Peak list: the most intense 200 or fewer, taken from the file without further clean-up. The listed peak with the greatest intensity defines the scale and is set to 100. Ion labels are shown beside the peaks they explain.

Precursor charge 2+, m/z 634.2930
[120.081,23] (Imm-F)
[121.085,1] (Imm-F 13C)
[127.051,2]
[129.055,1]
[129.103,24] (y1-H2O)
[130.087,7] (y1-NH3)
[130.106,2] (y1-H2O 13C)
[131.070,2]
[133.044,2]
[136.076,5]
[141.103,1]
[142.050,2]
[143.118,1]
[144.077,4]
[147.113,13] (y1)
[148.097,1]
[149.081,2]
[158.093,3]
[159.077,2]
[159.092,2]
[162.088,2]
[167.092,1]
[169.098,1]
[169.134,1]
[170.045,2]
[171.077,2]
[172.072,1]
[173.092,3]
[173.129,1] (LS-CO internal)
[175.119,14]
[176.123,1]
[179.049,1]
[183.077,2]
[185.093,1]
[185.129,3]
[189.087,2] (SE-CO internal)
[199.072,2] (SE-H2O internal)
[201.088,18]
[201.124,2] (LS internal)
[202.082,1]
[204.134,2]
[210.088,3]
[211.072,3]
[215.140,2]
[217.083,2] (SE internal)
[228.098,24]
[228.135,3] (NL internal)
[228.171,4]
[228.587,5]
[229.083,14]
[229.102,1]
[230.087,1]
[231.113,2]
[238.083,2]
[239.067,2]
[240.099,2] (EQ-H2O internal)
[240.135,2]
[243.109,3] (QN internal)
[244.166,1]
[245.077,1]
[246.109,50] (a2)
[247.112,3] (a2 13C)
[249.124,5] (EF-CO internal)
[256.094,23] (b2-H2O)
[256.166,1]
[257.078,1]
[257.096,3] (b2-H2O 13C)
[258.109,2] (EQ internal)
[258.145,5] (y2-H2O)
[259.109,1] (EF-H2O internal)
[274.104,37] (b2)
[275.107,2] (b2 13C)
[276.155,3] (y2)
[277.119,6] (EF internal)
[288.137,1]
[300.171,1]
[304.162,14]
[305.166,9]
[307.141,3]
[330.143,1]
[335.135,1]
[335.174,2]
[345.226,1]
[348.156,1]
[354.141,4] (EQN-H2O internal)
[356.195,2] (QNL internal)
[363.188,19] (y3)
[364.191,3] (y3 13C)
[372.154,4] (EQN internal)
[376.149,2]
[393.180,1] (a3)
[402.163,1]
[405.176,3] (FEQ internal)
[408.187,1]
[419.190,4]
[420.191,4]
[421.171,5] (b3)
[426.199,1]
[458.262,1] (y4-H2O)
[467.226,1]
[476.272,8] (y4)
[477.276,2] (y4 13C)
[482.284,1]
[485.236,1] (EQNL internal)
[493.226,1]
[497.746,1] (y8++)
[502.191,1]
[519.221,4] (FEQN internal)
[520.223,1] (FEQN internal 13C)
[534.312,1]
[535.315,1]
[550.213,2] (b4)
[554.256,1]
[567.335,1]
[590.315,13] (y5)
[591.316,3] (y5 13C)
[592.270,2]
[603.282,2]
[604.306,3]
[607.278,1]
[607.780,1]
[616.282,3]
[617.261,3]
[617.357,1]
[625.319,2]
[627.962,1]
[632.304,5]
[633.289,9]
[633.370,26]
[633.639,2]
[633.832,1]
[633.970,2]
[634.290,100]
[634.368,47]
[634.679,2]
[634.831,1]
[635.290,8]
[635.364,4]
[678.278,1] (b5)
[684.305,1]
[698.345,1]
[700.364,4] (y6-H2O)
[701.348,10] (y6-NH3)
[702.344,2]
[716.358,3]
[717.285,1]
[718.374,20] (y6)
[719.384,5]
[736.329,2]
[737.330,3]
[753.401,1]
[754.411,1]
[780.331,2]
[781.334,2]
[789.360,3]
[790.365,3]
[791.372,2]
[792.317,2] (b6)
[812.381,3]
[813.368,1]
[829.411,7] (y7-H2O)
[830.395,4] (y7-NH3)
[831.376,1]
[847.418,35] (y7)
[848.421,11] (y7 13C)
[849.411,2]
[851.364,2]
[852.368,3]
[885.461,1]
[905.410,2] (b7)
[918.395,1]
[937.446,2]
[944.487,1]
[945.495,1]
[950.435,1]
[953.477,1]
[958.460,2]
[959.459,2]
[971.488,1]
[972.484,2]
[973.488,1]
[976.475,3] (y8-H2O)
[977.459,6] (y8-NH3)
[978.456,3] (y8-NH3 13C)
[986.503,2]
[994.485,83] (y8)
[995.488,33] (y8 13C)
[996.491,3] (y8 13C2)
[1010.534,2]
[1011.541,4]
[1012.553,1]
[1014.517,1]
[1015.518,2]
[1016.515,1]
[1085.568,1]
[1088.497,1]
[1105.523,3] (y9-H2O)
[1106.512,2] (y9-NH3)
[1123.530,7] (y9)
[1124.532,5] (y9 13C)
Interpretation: [+57.0215]-SEFEQNLSEK
Assignment confidence: 0.80
Also possible: n/a

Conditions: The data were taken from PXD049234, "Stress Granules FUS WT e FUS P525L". The sample was taken from Homo sapiens. Recorded for this sample: material: stress granule immunoprecipitate; genotype: FUS wild type; treatment: anti-GFP pull-down (GFP-G3BP1); stress: sodium arsenite 0.5 mM. Digest: trypsin. Which instrument and fragmentation? Orbitrap Exploris 480 and HCD.